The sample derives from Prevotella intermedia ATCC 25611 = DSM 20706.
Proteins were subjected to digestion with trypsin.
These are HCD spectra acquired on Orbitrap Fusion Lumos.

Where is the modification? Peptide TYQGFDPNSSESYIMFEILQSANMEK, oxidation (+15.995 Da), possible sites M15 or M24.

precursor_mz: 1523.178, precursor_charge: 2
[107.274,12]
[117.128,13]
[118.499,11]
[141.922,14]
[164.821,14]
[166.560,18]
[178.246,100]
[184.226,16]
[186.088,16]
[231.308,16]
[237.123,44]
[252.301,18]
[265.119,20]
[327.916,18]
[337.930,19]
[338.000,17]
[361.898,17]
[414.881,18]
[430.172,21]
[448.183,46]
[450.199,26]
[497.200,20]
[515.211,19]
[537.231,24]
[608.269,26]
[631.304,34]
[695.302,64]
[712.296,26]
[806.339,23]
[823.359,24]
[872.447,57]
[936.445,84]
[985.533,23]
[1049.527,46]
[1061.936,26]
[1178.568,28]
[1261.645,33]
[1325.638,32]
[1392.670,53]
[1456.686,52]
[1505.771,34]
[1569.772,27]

For y6 at 695.302, y8 at 936.445 and y9 at 1049.527, M24 gives a match and placement on M15 gives none. The site turns out to be M24: TYQGFDPNSSESYIMFEILQSANM(+15.99)EK.

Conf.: very strong, 99%
Explained peaks:
- int. QG, 186.088
- a2, 237.123
- b2, 265.119
- int. QGFD, 448.183
- b4, 450.199
- int. PNSSE, 515.211
- y4, 537.231
- y5, 608.269
- y6-CH4SO, 631.304
- y6, 695.302
- b6, 712.296
- y7-NH3, 806.339
- y7, 823.359
- y8-CH4SO, 872.447
- y8, 936.445
- y9-CH4SO, 985.533
- y9, 1049.527
- y10, 1178.568
- y11-CH4SO, 1261.645
- y11, 1325.638
- y12, 1456.686
- y13-CH4SO, 1505.771
- y13, 1569.772